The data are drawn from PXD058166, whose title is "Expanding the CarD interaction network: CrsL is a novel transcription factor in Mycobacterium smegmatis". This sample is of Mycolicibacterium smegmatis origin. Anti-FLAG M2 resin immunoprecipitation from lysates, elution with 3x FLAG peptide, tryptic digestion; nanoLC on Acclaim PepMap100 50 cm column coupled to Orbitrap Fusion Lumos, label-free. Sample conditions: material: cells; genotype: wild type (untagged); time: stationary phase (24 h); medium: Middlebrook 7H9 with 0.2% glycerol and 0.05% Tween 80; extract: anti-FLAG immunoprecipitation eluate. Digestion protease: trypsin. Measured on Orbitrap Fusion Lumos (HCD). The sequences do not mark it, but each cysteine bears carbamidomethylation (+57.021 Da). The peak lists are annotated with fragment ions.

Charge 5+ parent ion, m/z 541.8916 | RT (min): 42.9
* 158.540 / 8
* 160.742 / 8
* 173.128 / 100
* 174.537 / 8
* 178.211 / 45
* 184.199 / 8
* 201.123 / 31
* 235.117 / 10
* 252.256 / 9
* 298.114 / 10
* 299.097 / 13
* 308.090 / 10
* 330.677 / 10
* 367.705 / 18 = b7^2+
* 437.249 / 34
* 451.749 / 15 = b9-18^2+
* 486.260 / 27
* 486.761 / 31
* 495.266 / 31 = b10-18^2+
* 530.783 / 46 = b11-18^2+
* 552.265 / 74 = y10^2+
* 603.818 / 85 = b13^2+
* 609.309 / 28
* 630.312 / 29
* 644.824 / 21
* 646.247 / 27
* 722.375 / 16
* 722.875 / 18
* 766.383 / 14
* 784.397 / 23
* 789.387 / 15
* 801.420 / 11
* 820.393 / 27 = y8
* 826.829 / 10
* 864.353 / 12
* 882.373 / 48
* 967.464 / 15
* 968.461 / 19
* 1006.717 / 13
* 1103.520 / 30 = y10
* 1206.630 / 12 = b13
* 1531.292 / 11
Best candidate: RGGHLVNVSSAAGLVALPWHGAYSASK
Estimated confidence: low
Precursor neutral mass: 2704.422 Da